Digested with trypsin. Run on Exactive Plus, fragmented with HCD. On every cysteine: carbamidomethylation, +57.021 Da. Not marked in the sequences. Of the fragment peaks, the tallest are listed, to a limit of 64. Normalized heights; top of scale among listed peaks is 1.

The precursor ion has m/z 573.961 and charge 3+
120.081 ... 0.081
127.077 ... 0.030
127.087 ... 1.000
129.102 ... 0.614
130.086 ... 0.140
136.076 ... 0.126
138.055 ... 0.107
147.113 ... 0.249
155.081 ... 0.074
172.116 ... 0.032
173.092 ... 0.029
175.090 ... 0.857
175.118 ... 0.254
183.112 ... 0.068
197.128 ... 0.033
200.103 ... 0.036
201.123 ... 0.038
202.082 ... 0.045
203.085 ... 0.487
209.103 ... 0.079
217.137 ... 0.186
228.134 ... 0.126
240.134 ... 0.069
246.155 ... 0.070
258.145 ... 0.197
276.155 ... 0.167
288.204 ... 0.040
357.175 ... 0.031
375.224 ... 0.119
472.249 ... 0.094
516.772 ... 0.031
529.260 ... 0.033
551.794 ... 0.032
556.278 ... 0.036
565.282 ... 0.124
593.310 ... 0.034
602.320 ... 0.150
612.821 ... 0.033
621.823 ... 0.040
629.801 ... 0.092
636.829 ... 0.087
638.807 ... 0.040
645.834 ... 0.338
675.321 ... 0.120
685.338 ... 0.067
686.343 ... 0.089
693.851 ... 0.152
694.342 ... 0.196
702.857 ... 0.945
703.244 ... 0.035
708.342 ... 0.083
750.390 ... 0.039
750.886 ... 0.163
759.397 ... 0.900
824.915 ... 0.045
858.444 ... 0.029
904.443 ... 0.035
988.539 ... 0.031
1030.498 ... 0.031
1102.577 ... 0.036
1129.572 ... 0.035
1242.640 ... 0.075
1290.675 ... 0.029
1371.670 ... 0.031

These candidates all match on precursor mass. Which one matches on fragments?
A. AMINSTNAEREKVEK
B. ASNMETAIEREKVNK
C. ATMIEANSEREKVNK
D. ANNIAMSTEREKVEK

Candidate A.

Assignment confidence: confident
Matched peaks:
147.113,y1
276.155,y2
375.224,y3
988.539,y8
1102.577,y9
551.794,y9 2+
602.320,y10 2+
1290.675,y11
645.834,y11 2+
702.857,y12 2+
759.397,y13 2+
824.915,y14 2+
203.085,b2
129.102,y1-H2O
130.086,y1-NH3
258.145,y2-H2O
593.310,y10-H2O 2+
636.829,y11-H2O 2+
693.851,y12-H2O 2+
694.342,y12-NH3 2+
750.390,y13-H2O 2+
750.886,y13-NH3 2+
175.090,a2
202.082,NS internal
228.134,IN internal